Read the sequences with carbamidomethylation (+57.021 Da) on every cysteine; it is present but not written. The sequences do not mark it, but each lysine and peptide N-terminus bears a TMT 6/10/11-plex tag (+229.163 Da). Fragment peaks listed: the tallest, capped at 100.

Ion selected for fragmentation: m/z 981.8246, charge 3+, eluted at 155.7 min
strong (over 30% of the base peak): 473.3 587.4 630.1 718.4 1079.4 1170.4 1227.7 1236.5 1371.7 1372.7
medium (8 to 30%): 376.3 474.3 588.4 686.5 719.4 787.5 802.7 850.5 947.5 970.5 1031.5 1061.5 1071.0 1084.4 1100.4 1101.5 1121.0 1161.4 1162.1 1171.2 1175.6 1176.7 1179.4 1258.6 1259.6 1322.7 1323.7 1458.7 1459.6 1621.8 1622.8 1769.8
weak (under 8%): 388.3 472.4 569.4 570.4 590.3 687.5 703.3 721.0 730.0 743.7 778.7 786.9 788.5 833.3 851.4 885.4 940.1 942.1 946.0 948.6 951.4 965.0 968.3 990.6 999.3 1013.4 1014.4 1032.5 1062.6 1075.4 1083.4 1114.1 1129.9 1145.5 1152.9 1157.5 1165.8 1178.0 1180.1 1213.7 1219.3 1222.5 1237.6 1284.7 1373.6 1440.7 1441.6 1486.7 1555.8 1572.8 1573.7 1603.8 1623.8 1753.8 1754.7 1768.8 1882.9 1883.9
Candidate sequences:
* SASDQPSENLISYFNNCTVNPK - 99%
Modifications: only the fixed ones
Molecular formula: C121[13C]8H201N31[15N]2O43S
Theoretical neutral mass: 2942.4486 Da
Mass error: +1.2 ppm
Backbone bonds with an ion: 16 of 21
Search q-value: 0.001
From protein: Retinoblastoma-associated protein (RB1, P06400)
Residues: 391-412
Observed mass: 2942.452 Da
Residues the ladder does not order: S1-A2, S3-D4, P6-E8, T18-V19
Annotation: y1 376.3, b2 388.3, y2 473.3, y2 isotope 474.3, y3-H2O 569.4, y3 587.4, y3 isotope 588.4, b4 590.3, b10++ 630.1, y4 or b11++ 686.5, b5 718.4, b5 isotope 719.4, b12-H2O++ 721.0, b12++ 730.0, y11++ 786.9, y5 787.5, y5 isotope 788.5, b13-H2O++ 802.7, b15++ 942.1, y6 947.5, y6 isotope 948.6, b8 1031.5, b8 isotope 1032.5, y7 1061.5, y7 isotope 1062.6, b17++ 1079.4, b9 1145.5, y8-H2O 1157.5, b19-H2O++ 1170.4, y8 1175.6, b19++ 1179.4, b20++ 1236.5, b10 1258.6, b21++ 1284.7, y9 1322.7, y9 isotope 1323.7, b11 1371.7, b11 isotope 1372.7, b12-H2O 1440.7, b12 1458.7, y11 1572.8, b13-H2O 1603.8, b13 1621.8, b14 1768.8, b15 1882.9, b15 isotope 1883.9

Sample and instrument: The sample comes from Homo sapiens. The proteins were cleaved with trypsin. Instrument: Orbitrap Fusion Lumos (fragmentation by CID). Low-resolution MS/MS; allow 0.5 m/z on fragment masses.